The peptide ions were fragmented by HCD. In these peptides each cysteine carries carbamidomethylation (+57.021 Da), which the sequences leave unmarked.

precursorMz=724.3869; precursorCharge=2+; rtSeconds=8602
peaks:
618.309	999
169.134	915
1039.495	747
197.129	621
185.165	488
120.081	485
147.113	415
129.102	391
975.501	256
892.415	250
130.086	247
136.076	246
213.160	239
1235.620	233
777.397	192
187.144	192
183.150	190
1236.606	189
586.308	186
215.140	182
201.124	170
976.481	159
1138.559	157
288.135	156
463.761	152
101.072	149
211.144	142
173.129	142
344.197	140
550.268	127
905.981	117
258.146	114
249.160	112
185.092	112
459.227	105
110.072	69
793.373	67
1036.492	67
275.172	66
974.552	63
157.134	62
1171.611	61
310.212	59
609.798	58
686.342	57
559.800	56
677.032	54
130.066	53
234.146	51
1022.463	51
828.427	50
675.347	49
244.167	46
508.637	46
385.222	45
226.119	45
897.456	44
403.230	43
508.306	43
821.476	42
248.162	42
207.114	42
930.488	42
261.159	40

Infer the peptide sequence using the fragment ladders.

The precursor sits at m/z 724.3869 with charge 2+, so the neutral mass is 1446.759 Da.

Reading the y ions from the C-terminus, with water plus a proton (19.018) as the start:
y1 147.113: +128.095 = K
y2 275.172: +128.059 = Q
y3 403.230: +128.058 = Q
y4 550.268: +147.038 = M(+15.99)
y6 777.397: +227.129 = tentatively A + R, or L/I + N, or Q + V, order unknown
y7 892.415: +115.018 = D
y8 1039.495: +147.080 = F
y9 1138.559: +99.064 = V
y10 1235.620: +97.061 = P
MH+ - last y ion: 212.15 = tentatively L/I + V, order unknown

Stepping through the b ions from the N-terminus, beginning from a proton (1.007):
b2 213.160: +212.153 = tentatively L/I + V, order unknown
b3 310.212: +97.052 = P

The steps fix (212.153 Da)PVFD(227.129 Da)M[Oxidation]QQK, where a mass stands for residues that they leave open.

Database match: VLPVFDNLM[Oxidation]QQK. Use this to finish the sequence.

Gap 212.153 -> VL (212.152)
Gap 227.129 -> NL (227.127)
Calculated mass 1446.754 Da; observed 1446.759 Da.

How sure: firm
Assignments:
ion	m/z
Q immonium	101.072
F immonium	120.081
y(1)-H2O	129.102
y(1)-NH3	130.086
y(1)	147.113
int PV-CO	169.134
int LP-CO	183.150
a(2)	185.165
int PV	197.129
int LP	211.144
b(2)	213.160
y(2)-NH3	258.146
y(2)	275.172
b(3)	310.212
int PVF	344.197
y(3)-H2O	385.222
y(3)	403.230
int PVFD	459.227
y(4)	550.268
y(10)-CH4SO²⁺	586.308
y(10)-NH3²⁺	609.798
y(10)²⁺	618.309
y(6)	777.397
y(7)-CH4SO	828.427
y(7)	892.415
y(8)-NH3	1022.463
y(8)	1039.495
y(9)	1138.559
y(10)-CH4SO	1171.611
y(10)	1235.620